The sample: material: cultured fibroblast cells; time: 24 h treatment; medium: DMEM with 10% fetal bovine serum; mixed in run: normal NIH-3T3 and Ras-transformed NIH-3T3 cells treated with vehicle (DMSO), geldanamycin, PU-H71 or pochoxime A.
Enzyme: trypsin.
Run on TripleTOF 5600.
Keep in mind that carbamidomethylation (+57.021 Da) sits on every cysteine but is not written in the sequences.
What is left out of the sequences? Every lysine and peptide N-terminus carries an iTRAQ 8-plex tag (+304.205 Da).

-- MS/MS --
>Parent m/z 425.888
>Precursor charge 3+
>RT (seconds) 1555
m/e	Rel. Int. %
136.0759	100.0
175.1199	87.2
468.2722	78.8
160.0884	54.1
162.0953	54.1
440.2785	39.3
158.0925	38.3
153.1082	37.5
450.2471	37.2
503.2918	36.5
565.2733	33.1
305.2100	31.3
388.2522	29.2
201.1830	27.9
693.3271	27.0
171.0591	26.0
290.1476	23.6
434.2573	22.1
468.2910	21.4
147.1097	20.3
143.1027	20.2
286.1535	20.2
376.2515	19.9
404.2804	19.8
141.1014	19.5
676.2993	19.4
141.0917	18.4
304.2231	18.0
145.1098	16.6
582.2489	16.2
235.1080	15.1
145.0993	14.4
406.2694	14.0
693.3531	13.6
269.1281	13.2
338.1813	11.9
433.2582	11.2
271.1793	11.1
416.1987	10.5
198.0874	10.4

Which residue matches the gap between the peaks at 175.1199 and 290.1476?
The spacing comes out at 115.0277. That corresponds to aspartate (D), residue mass 115.0269.

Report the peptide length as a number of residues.
It contains 7 residues.

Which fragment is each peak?
175.1199,y1 +R
290.1476,y2 +D
582.2489,y4 +YE
434.2573,b1 +E
158.0925,y1-NH3
136.0759,imm. Y
305.2100,intact tag

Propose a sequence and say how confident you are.
ELFYEDR 90%

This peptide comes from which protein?
Four and a half LIM domains protein 3 (Fhl3, Q9R059), residues 53 to 59.

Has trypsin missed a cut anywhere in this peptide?
Zero.